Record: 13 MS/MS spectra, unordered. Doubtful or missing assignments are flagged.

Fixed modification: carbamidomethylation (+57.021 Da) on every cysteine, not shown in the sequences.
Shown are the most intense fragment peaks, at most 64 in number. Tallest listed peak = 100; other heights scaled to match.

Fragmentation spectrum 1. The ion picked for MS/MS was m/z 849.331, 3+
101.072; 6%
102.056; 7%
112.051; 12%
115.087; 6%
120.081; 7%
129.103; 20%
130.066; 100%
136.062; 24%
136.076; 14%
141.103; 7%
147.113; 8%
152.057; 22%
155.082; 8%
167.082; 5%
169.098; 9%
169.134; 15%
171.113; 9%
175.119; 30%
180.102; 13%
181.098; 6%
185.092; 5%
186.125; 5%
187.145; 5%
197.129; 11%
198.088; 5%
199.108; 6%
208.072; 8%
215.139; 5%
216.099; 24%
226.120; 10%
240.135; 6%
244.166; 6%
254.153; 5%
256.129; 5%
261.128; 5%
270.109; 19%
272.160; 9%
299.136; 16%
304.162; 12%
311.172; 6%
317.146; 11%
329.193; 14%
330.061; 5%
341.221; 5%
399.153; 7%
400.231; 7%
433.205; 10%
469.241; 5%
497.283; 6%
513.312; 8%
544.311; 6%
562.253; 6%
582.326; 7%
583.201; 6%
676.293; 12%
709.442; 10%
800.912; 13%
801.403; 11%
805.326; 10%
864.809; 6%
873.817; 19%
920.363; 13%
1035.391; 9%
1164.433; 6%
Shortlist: no reliable match
Neutral mass: 2544.971 Da

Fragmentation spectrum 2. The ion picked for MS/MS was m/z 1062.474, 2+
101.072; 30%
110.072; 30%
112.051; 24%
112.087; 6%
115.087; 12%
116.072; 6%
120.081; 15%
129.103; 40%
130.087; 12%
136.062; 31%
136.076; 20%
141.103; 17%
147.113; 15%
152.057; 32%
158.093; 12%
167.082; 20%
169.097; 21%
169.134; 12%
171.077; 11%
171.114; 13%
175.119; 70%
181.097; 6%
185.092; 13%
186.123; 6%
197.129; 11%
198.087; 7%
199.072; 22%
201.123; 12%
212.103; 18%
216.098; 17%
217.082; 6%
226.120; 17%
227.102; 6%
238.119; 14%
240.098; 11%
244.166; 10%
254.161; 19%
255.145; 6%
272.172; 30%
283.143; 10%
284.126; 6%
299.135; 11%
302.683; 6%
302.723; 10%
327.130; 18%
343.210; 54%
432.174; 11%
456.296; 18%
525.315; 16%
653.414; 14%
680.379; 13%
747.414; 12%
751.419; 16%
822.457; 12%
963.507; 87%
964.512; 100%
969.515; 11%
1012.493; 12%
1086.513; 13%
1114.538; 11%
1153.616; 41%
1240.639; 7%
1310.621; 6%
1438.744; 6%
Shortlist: {"DTQSSS[Phospho]PTSPSFAASHLPAR": "uncertain, 55%", "DTQSS[Phospho]SPTSPSFAASHLPAR": "uncertain, 40%"}
The site of the modification is ambiguous.
Neutral mass: 2122.933 Da
Matched peaks (best match):
101.072; 30% (imm Q)
110.072; 30% (imm H)
112.051; 24% (n/a)
112.087; 6% (imm R-NH3)
115.087; 12% (n/a)
116.072; 6% (n/a)
120.081; 15% (imm F)
129.103; 40% (n/a)
130.087; 12% (n/a)
136.062; 31% (n/a)
136.076; 20% (n/a)
141.103; 17% (n/a)
147.113; 15% (n/a)
152.057; 32% (n/a)
158.093; 12% (y(1)-NH3)
167.082; 20% (n/a)
169.097; 21% (n/a)
169.134; 12% (n/a)
171.077; 11% (n/a)
171.114; 13% (n/a)
175.119; 70% (y(1))
181.097; 6% (n/a)
185.092; 13% (n/a)
186.123; 6% (n/a)
197.129; 11% (n/a)
198.087; 7% (n/a)
199.072; 22% (b(2)-H2O)
201.123; 12% (n/a)
212.103; 18% (n/a)
216.098; 17% (n/a)
217.082; 6% (b(2))
226.120; 17% (n/a)
227.102; 6% (n/a)
238.119; 14% (n/a)
240.098; 11% (n/a)
244.166; 10% (n/a)
254.161; 19% (n/a)
255.145; 6% (n/a)
272.172; 30% (n/a)
283.143; 10% (n/a)
284.126; 6% (n/a)
299.135; 11% (n/a)
302.683; 6% (n/a)
302.723; 10% (n/a)
327.130; 18% (b(3)-H2O)
343.210; 54% (y(3))
432.174; 11% (b(4))
456.296; 18% (y(4))
525.315; 16% (n/a)
653.414; 14% (n/a)
680.379; 13% (y(6))
747.414; 12% (n/a)
751.419; 16% (y(7))
822.457; 12% (y(8))
963.507; 87% (n/a)
964.512; 100% (n/a)
969.515; 11% (y(9))
1012.493; 12% (n/a)
1086.513; 13% (n/a)
1114.538; 11% (n/a)
1153.616; 41% (y(11))
1240.639; 7% (y(12))
1310.621; 6% (n/a)
1438.744; 6% (y(14))

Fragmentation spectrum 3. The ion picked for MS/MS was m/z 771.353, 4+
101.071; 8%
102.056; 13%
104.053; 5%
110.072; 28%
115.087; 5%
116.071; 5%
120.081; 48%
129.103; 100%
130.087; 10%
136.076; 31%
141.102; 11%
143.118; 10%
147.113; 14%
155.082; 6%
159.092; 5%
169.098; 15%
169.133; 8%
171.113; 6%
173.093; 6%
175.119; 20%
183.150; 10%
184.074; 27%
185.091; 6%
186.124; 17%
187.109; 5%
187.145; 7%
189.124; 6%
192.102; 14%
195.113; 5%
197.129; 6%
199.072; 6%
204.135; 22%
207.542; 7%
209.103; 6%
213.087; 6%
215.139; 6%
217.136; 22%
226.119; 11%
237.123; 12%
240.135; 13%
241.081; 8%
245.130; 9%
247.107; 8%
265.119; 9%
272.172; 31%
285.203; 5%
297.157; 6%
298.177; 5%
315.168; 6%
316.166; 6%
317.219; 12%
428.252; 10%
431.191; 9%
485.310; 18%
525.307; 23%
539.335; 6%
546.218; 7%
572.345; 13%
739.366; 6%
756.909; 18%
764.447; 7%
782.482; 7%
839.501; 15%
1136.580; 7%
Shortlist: none found
Neutral mass: 3081.383 Da

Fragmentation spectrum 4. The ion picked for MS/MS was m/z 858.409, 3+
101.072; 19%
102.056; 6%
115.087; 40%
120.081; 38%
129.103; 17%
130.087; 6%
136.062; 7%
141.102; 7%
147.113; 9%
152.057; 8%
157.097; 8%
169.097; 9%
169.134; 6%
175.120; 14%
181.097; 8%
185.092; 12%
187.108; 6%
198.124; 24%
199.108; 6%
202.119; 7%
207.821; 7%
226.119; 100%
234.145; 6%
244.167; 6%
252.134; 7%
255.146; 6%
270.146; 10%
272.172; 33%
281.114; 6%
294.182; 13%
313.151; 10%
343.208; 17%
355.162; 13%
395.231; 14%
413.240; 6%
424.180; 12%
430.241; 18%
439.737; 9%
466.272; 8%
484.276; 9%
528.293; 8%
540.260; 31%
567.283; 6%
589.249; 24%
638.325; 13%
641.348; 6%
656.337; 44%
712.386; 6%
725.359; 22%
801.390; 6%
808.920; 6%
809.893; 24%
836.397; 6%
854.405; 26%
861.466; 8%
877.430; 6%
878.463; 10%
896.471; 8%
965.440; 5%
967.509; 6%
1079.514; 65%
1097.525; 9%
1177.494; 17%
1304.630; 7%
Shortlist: {"APTITIDTTAVSPQPQES[Phospho]PESAPR": "secure, 99%"}
PTMs: phosphorylation on S18
Elemental formula: C106H174N29O43P
Cleavages seen: 10 of 23
Neutral mass: 2572.205 Da
Matched peaks:
101.072; 19% (imm Q)
102.056; 6% (imm E)
115.087; 40% (n/a)
120.081; 38% (n/a)
129.103; 17% (n/a)
130.087; 6% (n/a)
136.062; 7% (n/a)
141.102; 7% (a(2))
147.113; 9% (n/a)
152.057; 8% (n/a)
157.097; 8% (int SP-CO)
169.097; 9% (b(2))
169.134; 6% (n/a)
175.120; 14% (y(1))
181.097; 8% (int PT-H2O)
185.092; 12% (int SP)
187.108; 6% (int VS)
198.124; 24% (int PQ-CO)
199.108; 6% (int PT)
202.119; 7% (n/a)
207.821; 7% (n/a)
226.119; 100% (int PQ)
234.145; 6% (n/a)
244.167; 6% (n/a)
252.134; 7% (b(3)-H2O)
255.146; 6% (y(2)-NH3)
270.146; 10% (b(3))
272.172; 33% (y(2))
281.114; 6% (n/a)
294.182; 13% (n/a)
313.151; 10% (int SPQ)
343.208; 17% (y(3))
355.162; 13% (int PQE)
395.231; 14% (n/a)
413.240; 6% (int PTIT)
424.180; 12% (n/a)
430.241; 18% (y(4))
439.737; 9% (n/a)
466.272; 8% (b(5)-H2O)
484.276; 9% (b(5))
528.293; 8% (n/a)
540.260; 31% (y(10)-H3PO4^2)
567.283; 6% (n/a)
589.249; 24% (y(10)^2)
638.325; 13% (y(6)-H2O)
641.348; 6% (int PTITID)
656.337; 44% (y(6))
712.386; 6% (b(7))
725.359; 22% (y(7)-H3PO4)
801.390; 6% (n/a)
808.920; 6% (n/a)
809.893; 24% (n/a)
836.397; 6% (n/a)
854.405; 26% (y(8)-H3PO4)
861.466; 8% (n/a)
877.430; 6% (n/a)
878.463; 10% (n/a)
896.471; 8% (b(9)-H2O)
965.440; 5% (n/a)
967.509; 6% (b(10)-H2O)
1079.514; 65% (y(10)-H3PO4)
1097.525; 9% (n/a)
1177.494; 17% (y(10))
1304.630; 7% (y(12)-H3PO4)

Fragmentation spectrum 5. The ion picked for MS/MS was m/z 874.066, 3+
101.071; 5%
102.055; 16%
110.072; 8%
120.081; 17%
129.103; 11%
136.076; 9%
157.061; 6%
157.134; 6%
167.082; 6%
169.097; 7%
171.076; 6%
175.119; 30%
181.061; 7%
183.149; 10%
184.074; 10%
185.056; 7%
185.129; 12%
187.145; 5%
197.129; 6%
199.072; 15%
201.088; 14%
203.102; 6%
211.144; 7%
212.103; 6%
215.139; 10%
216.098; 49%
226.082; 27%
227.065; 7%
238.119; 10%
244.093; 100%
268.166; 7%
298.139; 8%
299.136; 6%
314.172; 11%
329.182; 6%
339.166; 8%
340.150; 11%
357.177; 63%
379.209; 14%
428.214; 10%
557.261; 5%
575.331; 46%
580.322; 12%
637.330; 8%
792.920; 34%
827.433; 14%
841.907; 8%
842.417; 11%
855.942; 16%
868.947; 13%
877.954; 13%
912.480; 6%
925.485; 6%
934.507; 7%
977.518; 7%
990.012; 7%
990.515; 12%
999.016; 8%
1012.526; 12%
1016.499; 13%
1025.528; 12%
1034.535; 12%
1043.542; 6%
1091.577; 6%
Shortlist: no reliable match
Neutral mass: 2619.176 Da

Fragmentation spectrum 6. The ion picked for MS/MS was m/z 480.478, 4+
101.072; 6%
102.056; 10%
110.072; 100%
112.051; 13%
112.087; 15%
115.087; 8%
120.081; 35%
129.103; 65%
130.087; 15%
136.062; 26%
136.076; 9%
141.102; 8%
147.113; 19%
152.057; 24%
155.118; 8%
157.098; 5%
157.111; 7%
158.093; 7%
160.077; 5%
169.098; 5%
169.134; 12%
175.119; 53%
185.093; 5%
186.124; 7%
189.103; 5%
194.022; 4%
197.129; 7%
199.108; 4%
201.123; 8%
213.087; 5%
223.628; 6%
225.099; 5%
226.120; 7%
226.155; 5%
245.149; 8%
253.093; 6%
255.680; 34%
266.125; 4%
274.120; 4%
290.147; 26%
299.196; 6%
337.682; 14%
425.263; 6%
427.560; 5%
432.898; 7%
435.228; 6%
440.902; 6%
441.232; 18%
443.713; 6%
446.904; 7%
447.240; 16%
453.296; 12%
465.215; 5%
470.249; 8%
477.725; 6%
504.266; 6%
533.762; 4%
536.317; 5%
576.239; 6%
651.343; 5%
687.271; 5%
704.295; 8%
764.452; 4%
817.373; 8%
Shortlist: no reliable match
Neutral mass: 1917.883 Da

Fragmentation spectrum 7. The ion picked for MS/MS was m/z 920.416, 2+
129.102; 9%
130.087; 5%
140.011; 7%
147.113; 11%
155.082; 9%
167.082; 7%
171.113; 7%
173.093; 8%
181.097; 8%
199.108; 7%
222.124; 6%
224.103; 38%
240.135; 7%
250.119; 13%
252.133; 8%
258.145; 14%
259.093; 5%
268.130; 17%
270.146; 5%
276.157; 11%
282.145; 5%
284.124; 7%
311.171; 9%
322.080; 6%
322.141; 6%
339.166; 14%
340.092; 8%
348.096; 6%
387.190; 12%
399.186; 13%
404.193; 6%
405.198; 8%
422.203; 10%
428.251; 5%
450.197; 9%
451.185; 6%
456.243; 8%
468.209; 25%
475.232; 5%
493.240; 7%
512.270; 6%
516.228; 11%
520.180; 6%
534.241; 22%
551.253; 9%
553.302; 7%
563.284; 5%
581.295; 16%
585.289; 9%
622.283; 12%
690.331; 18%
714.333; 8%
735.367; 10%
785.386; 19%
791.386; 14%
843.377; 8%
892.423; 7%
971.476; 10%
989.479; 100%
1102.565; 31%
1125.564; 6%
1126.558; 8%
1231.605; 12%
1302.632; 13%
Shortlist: {"ATS[Phospho]PTAELPTTGVEEEK": "secure, 98%"}
PTMs: phosphorylation on S3
Elemental formula: C74H123N18O34P
Cleavages seen: 12 of 16
Neutral mass: 1838.817 Da
Matched peaks:
129.102; 9% (y(1)-H2O)
130.087; 5% (y(1)-NH3)
140.011; 7% (n/a)
147.113; 11% (y(1))
155.082; 9% (b(2)-H2O)
167.082; 7% (n/a)
171.113; 7% (int PT-CO)
173.093; 8% (b(2))
181.097; 8% (int PT-H2O)
199.108; 7% (int PT)
222.124; 6% (n/a)
224.103; 38% (n/a)
240.135; 7% (n/a)
250.119; 13% (n/a)
252.133; 8% (int PTA-H2O)
258.145; 14% (y(2)-H2O)
259.093; 5% (int EE)
268.130; 17% (n/a)
270.146; 5% (int PTA)
276.157; 11% (y(2))
282.145; 5% (n/a)
284.124; 7% (n/a)
311.171; 9% (n/a)
322.080; 6% (b(3)-H2O)
322.141; 6% (n/a)
339.166; 14% (b(4)-H3PO4)
340.092; 8% (b(3))
348.096; 6% (n/a)
387.190; 12% (y(3)-H2O)
399.186; 13% (int PTAE)
404.193; 6% (n/a)
405.198; 8% (y(3))
422.203; 10% (n/a)
428.251; 5% (n/a)
450.197; 9% (n/a)
451.185; 6% (n/a)
456.243; 8% (int PTTGV)
468.209; 25% (n/a)
475.232; 5% (n/a)
493.240; 7% (n/a)
512.270; 6% (int PTAEL)
516.228; 11% (y(4)-H2O)
520.180; 6% (b(5)-H2O)
534.241; 22% (y(4))
551.253; 9% (n/a)
553.302; 7% (n/a)
563.284; 5% (n/a)
581.295; 16% (n/a)
585.289; 9% (int PTTGVE)
622.283; 12% (n/a)
690.331; 18% (y(6))
714.333; 8% (n/a)
735.367; 10% (n/a)
785.386; 19% (y(15)-H3PO4^2)
791.386; 14% (y(7))
843.377; 8% (n/a)
892.423; 7% (y(8))
971.476; 10% (y(9)-H2O)
989.479; 100% (y(9))
1102.565; 31% (y(10))
1125.564; 6% (n/a)
1126.558; 8% (n/a)
1231.605; 12% (y(11))
1302.632; 13% (n/a)

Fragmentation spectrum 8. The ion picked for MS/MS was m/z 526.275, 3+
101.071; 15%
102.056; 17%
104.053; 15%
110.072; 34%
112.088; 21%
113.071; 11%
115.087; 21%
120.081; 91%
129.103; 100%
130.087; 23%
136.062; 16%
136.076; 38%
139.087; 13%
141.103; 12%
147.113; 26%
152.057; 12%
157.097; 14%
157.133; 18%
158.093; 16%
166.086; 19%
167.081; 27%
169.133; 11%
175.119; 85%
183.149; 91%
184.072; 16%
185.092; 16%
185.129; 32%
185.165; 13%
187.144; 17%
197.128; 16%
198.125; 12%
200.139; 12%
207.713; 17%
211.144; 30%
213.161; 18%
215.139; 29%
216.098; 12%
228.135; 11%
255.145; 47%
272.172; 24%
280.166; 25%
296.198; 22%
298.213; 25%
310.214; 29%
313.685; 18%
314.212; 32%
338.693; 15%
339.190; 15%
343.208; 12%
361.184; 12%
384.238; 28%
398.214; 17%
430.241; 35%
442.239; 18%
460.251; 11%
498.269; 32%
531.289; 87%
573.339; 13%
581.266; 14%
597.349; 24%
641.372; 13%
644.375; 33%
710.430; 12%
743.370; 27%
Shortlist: {"QSLLNS[Phospho]PLITSAPR": "probable, 95%"}
PTMs: phosphorylation on S6
Elemental formula: C65H114N19O24P
Cleavages seen: 7 of 13
Neutral mass: 1575.803 Da
Matched peaks:
101.071; 15% (a(1))
102.056; 17% (n/a)
104.053; 15% (n/a)
110.072; 34% (n/a)
112.088; 21% (imm R-NH3)
113.071; 11% (n/a)
115.087; 21% (n/a)
120.081; 91% (n/a)
129.103; 100% (n/a)
130.087; 23% (n/a)
136.062; 16% (n/a)
136.076; 38% (n/a)
139.087; 13% (n/a)
141.103; 12% (n/a)
147.113; 26% (n/a)
152.057; 12% (n/a)
157.097; 14% (n/a)
157.133; 18% (n/a)
158.093; 16% (y(1)-NH3)
166.086; 19% (n/a)
167.081; 27% (n/a)
169.133; 11% (n/a)
175.119; 85% (y(1))
183.149; 91% (n/a)
184.072; 16% (n/a)
185.092; 16% (n/a)
185.129; 32% (n/a)
185.165; 13% (n/a)
187.144; 17% (n/a)
197.128; 16% (n/a)
198.125; 12% (n/a)
200.139; 12% (n/a)
207.713; 17% (n/a)
211.144; 30% (n/a)
213.161; 18% (n/a)
215.139; 29% (n/a)
216.098; 12% (b(2))
228.135; 11% (n/a)
255.145; 47% (y(2)-NH3)
272.172; 24% (y(2))
280.166; 25% (n/a)
296.198; 22% (int SLL-H2O)
298.213; 25% (n/a)
310.214; 29% (n/a)
313.685; 18% (y(6)-H2O^2)
314.212; 32% (int SLL)
338.693; 15% (n/a)
339.190; 15% (n/a)
343.208; 12% (y(3))
361.184; 12% (n/a)
384.238; 28% (n/a)
398.214; 17% (n/a)
430.241; 35% (y(4))
442.239; 18% (n/a)
460.251; 11% (n/a)
498.269; 32% (n/a)
531.289; 87% (y(5))
573.339; 13% (n/a)
581.266; 14% (n/a)
597.349; 24% (n/a)
641.372; 13% (n/a)
644.375; 33% (y(6))
710.430; 12% (n/a)
743.370; 27% (n/a)

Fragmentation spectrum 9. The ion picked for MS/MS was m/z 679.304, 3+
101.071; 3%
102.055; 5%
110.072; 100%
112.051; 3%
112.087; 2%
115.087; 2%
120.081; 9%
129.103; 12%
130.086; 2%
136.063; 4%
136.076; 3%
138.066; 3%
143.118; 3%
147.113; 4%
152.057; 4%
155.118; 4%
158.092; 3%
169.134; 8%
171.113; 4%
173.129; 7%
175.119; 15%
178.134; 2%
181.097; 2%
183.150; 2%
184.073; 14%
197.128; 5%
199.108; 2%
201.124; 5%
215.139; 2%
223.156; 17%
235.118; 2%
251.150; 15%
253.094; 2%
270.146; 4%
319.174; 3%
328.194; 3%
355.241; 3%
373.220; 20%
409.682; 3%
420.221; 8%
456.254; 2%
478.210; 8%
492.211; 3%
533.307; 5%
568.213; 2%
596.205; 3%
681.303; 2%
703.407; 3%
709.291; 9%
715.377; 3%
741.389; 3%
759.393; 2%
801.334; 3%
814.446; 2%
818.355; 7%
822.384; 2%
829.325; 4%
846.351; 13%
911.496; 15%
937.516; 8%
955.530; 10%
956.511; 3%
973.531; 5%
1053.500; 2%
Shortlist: {"HLDDNNHHPVTTTT[Phospho]PTR": "favoured, 70%", "HLDDNNHHPVT[Phospho]TTTPTR": "outside chance, 15%", "HLDDNNHHPVTT[Phospho]TTPTR": "outside chance, 10%", "HLDDNNHHPVTTT[Phospho]TPTR": "outside chance, 5%"}
The site of the modification is ambiguous.
Neutral mass: 2034.890 Da
Matched peaks (best match):
101.071; 3% (n/a)
102.055; 5% (n/a)
110.072; 100% (imm H)
112.051; 3% (n/a)
112.087; 2% (imm R-NH3)
115.087; 2% (n/a)
120.081; 9% (n/a)
129.103; 12% (n/a)
130.086; 2% (n/a)
136.063; 4% (n/a)
136.076; 3% (n/a)
138.066; 3% (n/a)
143.118; 3% (n/a)
147.113; 4% (n/a)
152.057; 4% (n/a)
155.118; 4% (n/a)
158.092; 3% (y(1)-NH3)
169.134; 8% (int PV-CO)
171.113; 4% (int PT-CO)
173.129; 7% (int VT-CO)
175.119; 15% (y(1))
178.134; 2% (n/a)
181.097; 2% (int PT-H2O)
183.150; 2% (n/a)
184.073; 14% (n/a)
197.128; 5% (int PV)
199.108; 2% (int PT)
201.124; 5% (int VT)
215.139; 2% (n/a)
223.156; 17% (a(2))
235.118; 2% (int HP)
251.150; 15% (b(2))
253.094; 2% (n/a)
270.146; 4% (n/a)
319.174; 3% (n/a)
328.194; 3% (n/a)
355.241; 3% (n/a)
373.220; 20% (y(3))
409.682; 3% (n/a)
420.221; 8% (n/a)
456.254; 2% (y(4)-H3PO4)
478.210; 8% (n/a)
492.211; 3% (b(8)^2)
533.307; 5% (n/a)
568.213; 2% (n/a)
596.205; 3% (n/a)
681.303; 2% (a(6))
703.407; 3% (n/a)
709.291; 9% (b(6))
715.377; 3% (n/a)
741.389; 3% (n/a)
759.393; 2% (y(7)-H3PO4)
801.334; 3% (n/a)
814.446; 2% (n/a)
818.355; 7% (a(7))
822.384; 2% (n/a)
829.325; 4% (b(7)-NH3)
846.351; 13% (b(7))
911.496; 15% (n/a)
937.516; 8% (n/a)
955.530; 10% (y(9)-H3PO4)
956.511; 3% (n/a)
973.531; 5% (n/a)
1053.500; 2% (y(9))

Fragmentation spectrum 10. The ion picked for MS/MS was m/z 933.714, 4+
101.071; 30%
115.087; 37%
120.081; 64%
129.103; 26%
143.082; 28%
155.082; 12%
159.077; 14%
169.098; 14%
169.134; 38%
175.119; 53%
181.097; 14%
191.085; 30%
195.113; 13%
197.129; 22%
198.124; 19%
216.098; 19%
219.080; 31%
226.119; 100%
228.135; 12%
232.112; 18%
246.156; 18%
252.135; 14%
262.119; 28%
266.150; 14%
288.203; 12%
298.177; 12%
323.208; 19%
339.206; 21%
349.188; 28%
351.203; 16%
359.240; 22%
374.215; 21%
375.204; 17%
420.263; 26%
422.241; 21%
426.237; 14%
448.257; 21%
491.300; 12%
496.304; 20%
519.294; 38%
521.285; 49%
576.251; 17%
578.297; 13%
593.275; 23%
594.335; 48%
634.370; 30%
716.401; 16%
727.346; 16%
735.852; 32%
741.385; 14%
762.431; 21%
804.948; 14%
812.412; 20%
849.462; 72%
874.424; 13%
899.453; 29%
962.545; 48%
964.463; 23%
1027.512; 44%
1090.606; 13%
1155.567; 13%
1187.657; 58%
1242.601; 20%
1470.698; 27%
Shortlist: not identified
Neutral mass: 3730.827 Da

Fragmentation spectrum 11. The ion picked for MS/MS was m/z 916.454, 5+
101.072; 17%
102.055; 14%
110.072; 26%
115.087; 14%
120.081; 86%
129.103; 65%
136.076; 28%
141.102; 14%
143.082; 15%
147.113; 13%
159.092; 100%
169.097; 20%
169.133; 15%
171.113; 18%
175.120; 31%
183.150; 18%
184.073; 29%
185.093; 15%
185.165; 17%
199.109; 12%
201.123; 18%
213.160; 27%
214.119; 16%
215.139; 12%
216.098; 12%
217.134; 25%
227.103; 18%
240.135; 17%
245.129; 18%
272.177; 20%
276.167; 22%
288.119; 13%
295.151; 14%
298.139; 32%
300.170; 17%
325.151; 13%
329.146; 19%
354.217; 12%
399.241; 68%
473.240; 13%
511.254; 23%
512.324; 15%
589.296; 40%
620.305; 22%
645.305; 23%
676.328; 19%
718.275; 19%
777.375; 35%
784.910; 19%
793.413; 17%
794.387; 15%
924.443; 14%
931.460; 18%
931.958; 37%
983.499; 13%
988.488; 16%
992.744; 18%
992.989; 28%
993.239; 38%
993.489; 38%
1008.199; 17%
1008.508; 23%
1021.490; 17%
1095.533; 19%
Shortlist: unknown
Neutral mass: 4577.234 Da

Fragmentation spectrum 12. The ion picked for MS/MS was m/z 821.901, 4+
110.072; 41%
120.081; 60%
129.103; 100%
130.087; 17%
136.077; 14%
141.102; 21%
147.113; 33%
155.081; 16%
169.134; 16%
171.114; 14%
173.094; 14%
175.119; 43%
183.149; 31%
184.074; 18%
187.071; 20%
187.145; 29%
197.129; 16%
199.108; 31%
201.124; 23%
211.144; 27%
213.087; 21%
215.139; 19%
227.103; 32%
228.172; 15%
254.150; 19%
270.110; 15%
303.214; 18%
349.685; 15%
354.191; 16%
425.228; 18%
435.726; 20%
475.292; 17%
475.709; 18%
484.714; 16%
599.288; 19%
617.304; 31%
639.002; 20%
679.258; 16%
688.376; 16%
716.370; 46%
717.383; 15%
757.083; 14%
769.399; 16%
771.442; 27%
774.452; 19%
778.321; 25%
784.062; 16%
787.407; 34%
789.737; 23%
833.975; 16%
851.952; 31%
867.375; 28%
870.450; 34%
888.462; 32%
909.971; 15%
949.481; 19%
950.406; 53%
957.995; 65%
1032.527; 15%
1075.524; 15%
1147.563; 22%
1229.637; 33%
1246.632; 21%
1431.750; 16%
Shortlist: unassigned
Neutral mass: 3283.575 Da

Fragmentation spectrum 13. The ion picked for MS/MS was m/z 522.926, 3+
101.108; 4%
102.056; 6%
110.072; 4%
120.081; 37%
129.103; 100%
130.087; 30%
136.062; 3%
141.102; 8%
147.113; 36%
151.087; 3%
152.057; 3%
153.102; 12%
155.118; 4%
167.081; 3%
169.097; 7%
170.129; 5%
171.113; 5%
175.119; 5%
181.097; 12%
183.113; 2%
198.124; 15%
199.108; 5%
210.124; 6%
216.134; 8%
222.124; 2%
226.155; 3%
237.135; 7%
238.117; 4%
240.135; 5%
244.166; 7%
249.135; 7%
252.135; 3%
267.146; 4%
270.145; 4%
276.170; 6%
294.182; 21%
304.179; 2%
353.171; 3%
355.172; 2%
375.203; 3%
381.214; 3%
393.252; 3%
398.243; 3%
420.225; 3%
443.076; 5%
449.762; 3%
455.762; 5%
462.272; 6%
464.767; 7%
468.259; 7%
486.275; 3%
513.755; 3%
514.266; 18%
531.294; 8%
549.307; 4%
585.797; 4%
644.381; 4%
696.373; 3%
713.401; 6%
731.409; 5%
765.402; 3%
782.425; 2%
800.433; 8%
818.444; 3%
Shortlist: not identified
Neutral mass: 1565.756 Da

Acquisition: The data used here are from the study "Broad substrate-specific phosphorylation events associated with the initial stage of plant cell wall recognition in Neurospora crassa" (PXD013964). The specimen is from Neurospora crassa. Source instrument: Q Exactive.